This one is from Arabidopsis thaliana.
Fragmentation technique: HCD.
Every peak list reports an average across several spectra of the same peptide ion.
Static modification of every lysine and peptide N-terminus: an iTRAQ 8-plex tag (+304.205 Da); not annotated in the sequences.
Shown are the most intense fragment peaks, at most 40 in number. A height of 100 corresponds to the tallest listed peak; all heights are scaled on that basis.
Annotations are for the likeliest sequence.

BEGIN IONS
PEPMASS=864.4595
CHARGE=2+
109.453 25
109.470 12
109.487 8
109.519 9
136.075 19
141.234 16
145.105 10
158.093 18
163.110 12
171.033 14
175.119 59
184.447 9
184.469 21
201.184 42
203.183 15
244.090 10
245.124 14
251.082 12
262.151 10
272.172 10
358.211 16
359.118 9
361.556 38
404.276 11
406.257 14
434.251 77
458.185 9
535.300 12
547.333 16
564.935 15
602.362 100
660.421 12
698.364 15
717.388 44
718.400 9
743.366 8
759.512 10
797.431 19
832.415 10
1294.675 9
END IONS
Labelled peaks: 175.119: y1 +R; 262.151: y2 +S; 602.362: y6; 717.388: y7 +D; 832.415: y8 +D; 1294.675: y12; 434.251: b1 +E; 535.300: b2 +T; 698.364: b3 +Y; 797.431: b4 +V; 158.093: y1-17; 245.124: y2-17; 358.211: y3-17; 406.257: a1; 244.090: int. DAG; 359.118: int. DDAG; 136.075: imm. Y; 718.400: y7 13C
Shortlist: {"ETYVVDDAGVLSR": "99%"}
Mods: only the fixed ones
Monoisotopic mass: 1726.9044 Da
Bonds covered: 9 of 12
Protein match: UPF0603 protein At1g54780, chloroplastic (At1g54780, Q9ZVL6)
Location: 97-109